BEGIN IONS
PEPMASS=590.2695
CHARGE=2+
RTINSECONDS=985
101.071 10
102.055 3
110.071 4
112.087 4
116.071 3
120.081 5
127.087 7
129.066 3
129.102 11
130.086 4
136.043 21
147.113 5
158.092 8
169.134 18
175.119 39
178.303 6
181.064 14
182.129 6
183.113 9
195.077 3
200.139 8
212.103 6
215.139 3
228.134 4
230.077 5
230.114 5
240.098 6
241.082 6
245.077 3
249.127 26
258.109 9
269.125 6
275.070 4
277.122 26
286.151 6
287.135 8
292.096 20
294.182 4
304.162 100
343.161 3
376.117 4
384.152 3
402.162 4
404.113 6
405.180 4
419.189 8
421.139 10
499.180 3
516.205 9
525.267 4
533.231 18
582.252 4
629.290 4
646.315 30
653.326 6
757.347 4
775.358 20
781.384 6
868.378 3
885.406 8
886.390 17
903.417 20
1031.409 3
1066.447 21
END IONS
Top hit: LM[Dioxidation]QELNDER (0.90)
Molecular formula: C46H78N14O20S; Mass error: +0.6 ppm; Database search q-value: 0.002; Measured neutral mass: 1178.524 Da
Identified fragments:
- y1, 175.119
- y2, 304.162
- y3, 419.189
- y4, 533.231
- y5, 646.315
- y6, 775.358
- y7, 903.417
- y8, 1066.447
- b2, 277.122
- b3, 405.180
- y1-NH3, 158.092
- y2-H2O, 286.151
- y2-NH3, 287.135
- y3-NH3, 402.162
- y6-H2O, 757.347
- y7-H2O, 885.406
- y7-NH3, 886.390
- a2, 249.127
- LN-CO internal, 200.139
- LN internal, 228.134
- ND internal, 230.077
- QE-CO internal, 230.114
- QE-H2O internal, 240.098
- DE internal, 245.077
- QE internal, 258.109
- M[Dioxidation]Q internal, 292.096
- LND internal, 343.161
- M[Dioxidation]QE internal, 421.139
- Q immonium, 101.071
- E immonium, 102.055
- R-NH3 immonium, 112.087

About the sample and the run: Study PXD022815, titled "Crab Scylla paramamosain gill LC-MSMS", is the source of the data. The sample derives from Scylla paramamosain. Cleaved with trypsin. Instrument = Orbitrap Fusion Lumos; fragmentation = HCD.